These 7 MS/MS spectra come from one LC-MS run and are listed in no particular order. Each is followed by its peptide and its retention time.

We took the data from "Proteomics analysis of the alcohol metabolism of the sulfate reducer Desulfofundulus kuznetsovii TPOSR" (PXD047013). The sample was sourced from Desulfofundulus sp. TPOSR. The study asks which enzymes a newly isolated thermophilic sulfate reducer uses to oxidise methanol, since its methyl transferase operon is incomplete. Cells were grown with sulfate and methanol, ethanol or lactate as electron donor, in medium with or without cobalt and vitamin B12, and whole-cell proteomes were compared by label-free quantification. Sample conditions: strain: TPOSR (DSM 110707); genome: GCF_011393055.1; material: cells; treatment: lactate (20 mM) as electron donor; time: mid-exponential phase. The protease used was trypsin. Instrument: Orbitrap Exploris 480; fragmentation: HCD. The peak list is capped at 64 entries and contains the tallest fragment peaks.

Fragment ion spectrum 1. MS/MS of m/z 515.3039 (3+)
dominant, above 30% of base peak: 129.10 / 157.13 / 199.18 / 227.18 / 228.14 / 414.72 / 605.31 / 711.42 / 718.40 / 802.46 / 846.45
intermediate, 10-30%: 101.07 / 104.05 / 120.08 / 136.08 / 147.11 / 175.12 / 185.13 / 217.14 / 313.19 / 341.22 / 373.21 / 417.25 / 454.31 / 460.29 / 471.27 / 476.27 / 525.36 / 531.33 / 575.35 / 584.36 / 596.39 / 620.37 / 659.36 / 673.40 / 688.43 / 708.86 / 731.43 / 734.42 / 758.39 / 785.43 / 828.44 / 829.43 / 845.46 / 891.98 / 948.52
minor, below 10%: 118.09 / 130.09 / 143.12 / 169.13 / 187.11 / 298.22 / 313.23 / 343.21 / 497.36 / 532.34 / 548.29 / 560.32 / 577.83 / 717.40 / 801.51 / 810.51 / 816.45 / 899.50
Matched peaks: y1 147.11, y5 620.37, y6 734.42, y7^2+ 417.25, y8 948.52, b4 454.31, b5 525.36, b6 596.39, b7 711.42, y1-H2O 129.10, y1-NH3 130.09, y6-NH3 717.40, a5 497.36, int(ALL) 298.22, immonium Q 101.07, immonium F 120.08
Putative peptide: RALLAADVNFQVVK
Probability: 99%
Looks chimeric with: AIQLGMELR (2+, m/z 515.79): y1 175.12, b2 185.13, b3 313.19, y4 548.29, y5 605.31, y6 718.40, y7 846.45
tR = 28.6 min

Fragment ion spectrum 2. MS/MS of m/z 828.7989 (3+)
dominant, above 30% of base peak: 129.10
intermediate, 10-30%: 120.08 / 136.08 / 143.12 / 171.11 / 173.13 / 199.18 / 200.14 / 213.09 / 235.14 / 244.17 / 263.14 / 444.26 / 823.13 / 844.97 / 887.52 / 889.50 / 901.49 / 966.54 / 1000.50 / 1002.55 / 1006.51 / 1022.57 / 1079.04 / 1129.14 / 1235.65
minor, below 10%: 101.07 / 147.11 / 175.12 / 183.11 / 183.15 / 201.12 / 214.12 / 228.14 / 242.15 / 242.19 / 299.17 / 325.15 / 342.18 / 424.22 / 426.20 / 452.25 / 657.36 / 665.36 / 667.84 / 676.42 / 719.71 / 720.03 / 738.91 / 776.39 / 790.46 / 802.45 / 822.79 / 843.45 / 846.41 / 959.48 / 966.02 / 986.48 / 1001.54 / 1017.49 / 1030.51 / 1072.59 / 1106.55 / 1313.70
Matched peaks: y1 175.12, y7 843.45, y8 1006.51, y10 1235.65, y12^2+ 738.91, y14^2+ 844.97, y15^2+ 901.49, y16^2+ 966.02, y17^2+ 1022.57, y19^2+ 1129.14, b2 228.14, b3 342.18, b3-NH3 325.15, b4-NH3 424.22, b6-H2O 665.36, a1 101.07, a2 200.14, p-H2O^3+ 822.79, p-NH3^3+ 823.13, immonium Y 136.08
Putative peptide: QVNVLELPDLKTKYYSPAIHR
Probability: 99%
tR = 28.9 min

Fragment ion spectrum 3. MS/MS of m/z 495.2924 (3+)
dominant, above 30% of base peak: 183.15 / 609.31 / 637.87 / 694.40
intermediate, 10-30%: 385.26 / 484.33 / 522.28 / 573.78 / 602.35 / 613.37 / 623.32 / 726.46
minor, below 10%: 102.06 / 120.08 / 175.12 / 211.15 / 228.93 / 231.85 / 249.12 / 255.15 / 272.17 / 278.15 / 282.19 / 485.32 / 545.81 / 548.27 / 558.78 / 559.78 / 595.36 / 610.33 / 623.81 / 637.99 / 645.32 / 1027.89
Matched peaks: y1 175.12, y2 272.17, y3 385.26, y4 484.33, y5 613.37, y6 726.46, b2 249.12, b5 548.27, b6 645.32, y2-NH3 255.15, y5-H2O 595.36, int(IAP) 282.19, immonium E 102.06, immonium F 120.08
Putative peptide: FTDIAPILEVLPR
Probability: 99%
tR = 46.5 min

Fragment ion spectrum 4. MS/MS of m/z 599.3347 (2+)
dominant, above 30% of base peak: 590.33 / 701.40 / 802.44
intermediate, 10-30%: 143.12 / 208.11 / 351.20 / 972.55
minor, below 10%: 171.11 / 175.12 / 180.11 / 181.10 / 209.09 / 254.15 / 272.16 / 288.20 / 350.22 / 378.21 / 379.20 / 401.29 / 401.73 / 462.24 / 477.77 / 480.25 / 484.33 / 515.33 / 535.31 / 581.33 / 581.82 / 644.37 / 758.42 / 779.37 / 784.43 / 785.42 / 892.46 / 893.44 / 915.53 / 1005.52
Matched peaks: y1 175.12, y2 288.20, y3 401.29, y4 515.33, y5 644.37, y6 701.40, y6^2+ 351.20, y7 802.44, y7^2+ 401.73, y8 915.53, y9 972.55, y10^2+ 535.31, y7-H2O 784.43, y7-NH3 785.42, y9-H2O^2+ 477.77, b2-H2O 208.11, b2-NH3 209.09, b4-H2O 378.21, b4-NH3 379.20, b5-NH3 480.25, b8-H2O 779.37, b9-H2O 892.46, b9-NH3 893.44, p-H2O^2+ 590.33, int(GI-CO) 143.12, int(GI) 171.11, int(GIT-H2O) 254.15, int(GIT) 272.16
Putative peptide: QPGITGENLLR
Probability: 99%
tR = 24.4 min

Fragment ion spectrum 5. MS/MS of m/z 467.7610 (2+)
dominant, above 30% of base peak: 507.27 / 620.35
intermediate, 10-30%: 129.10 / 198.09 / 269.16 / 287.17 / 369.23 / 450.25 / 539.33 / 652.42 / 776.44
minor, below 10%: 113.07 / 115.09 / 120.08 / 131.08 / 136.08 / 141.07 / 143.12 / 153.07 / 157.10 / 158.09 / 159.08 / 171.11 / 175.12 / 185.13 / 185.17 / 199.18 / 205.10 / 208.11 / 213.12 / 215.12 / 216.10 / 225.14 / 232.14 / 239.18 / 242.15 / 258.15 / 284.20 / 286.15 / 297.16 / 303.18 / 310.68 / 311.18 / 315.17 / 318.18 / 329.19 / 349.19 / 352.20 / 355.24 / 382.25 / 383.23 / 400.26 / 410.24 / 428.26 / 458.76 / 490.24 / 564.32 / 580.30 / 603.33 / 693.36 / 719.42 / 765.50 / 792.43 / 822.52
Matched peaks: y1 175.12, y2 232.14, y3 303.18, y4 450.25, y5 507.27, y6 620.35, y6^2+ 310.68, y7 719.42, y8 776.44, b2 159.08, b3 216.10, b4 315.17, b5 428.26, y1-NH3 158.09, y2-NH3 215.12, y3-NH3 286.15, y5-NH3 490.24, y6-NH3 603.33, b2-H2O 141.07, b3-H2O 198.09, b4-H2O 297.16, b5-H2O 410.24, a2 131.08, a4 287.17, a5 400.26, p-H2O^2+ 458.76, int(GV-CO) 129.10, int(GV) 157.10, int(GF) 205.10, int(LGF) 318.18, immonium F 120.08
Putative peptide: GTGVLGFAGR
Probability: 99%
Looks chimeric with: IGIIAVPPR (2+, m/z 468.31): b2 171.11, b3 284.20, y3 369.23, y5 539.33, y6 652.42, y7 765.50, y8 822.52
tR = 25.0 min

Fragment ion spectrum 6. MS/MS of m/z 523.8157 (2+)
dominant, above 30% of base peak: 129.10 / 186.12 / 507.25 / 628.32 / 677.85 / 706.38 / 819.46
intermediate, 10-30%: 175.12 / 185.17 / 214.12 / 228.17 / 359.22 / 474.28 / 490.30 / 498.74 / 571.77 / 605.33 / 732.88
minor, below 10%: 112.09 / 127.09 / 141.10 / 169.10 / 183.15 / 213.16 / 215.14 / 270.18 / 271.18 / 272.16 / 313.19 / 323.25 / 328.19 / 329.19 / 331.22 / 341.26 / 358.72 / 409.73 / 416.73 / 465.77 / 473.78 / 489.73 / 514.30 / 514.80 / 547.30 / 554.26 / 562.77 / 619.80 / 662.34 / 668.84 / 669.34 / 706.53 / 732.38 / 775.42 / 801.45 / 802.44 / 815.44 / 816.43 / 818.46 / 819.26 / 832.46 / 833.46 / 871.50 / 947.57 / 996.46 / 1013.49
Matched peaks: y1 175.12, y4 490.30, y5 605.33, y6 706.38, y7 819.46, y8^2+ 474.28, b2 228.17, b3 341.26, y7-H2O 801.45, y7-NH3 802.44, y8-NH3^2+ 465.77, b3-H2O 323.25, immonium R-NH3 112.09
Putative peptide: VKITDTTLR
Probability: 99%
tR = 14.5 min

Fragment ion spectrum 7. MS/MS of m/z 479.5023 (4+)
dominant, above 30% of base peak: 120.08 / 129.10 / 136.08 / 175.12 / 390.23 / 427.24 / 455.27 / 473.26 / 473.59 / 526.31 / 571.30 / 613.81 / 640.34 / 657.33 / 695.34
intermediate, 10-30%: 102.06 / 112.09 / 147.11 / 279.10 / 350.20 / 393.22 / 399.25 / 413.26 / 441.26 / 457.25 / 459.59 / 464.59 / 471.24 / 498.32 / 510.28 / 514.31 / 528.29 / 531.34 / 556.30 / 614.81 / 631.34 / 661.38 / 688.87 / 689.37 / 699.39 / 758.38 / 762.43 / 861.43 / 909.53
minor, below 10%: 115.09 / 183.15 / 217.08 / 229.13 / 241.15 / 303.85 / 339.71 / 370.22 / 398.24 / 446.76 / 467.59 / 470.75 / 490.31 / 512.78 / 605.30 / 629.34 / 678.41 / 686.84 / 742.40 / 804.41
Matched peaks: y1 175.12, y4 457.25, y4^2+ 229.13, y5 571.30, y6 699.39, y6^2+ 350.20, y8 909.53, y8^2+ 455.27, y8^3+ 303.85, y9^2+ 512.78, y10^2+ 556.30, y11^2+ 613.81, y12^2+ 695.34, b3 370.22, b4 427.24, b5 526.31, b6 689.37, b7 804.41, y8-NH3^2+ 446.76, y11-NH3^2+ 605.30, b2-NH3^2+ 120.08, a4 399.25, a5 498.32, a6 661.38, int(YD) 279.10, immonium R-NH3 112.09, immonium Y 136.08
Putative peptide: RVNGVYDSDPLKNPNAR
Probability: 99%
Looks chimeric with: RGGGLSETFTVRR (3+, m/z 479.27): b5 441.26, b6 528.29, y4 531.34, b7 657.33, b8 758.38
tR = 15.9 min